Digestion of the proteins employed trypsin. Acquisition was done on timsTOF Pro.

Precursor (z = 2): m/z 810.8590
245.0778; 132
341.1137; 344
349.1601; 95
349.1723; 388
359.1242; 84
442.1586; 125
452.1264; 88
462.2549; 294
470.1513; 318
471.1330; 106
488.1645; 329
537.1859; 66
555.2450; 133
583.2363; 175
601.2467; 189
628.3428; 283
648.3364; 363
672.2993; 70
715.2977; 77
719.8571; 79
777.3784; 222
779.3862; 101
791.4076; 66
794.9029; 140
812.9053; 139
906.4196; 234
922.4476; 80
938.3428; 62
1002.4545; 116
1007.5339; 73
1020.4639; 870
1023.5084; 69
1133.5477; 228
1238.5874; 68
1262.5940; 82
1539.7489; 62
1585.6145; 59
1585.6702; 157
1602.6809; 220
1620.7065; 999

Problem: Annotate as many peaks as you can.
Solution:
- 349.1723: y3
- 462.2549: y4
- 648.3364: y5
- 777.3784: y6
- 906.4196: y7
- 1020.4639: y8
- 1133.5477: y9
- 1262.5940: y10
- 359.1242: b3
- 488.1645: b4
- 601.2467: b5
- 1002.4545: y8-H2O
- 341.1137: b3-H2O
- 470.1513: b4-H2O
- 471.1330: b4-NH3
- 583.2363: b5-H2O
- 1620.7065: precursor
- 245.0778: int(DE)

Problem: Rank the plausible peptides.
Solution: ENDEINEEWLSDK (0.99)

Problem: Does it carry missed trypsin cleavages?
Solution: No, none.

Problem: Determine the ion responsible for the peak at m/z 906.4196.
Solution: Peak m/z 906.4196 -> y7: the last 7 residues (EEWLSDK), charge 1+.

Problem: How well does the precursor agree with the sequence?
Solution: Error in ppm: +5.1 (calculated m/z 810.8548).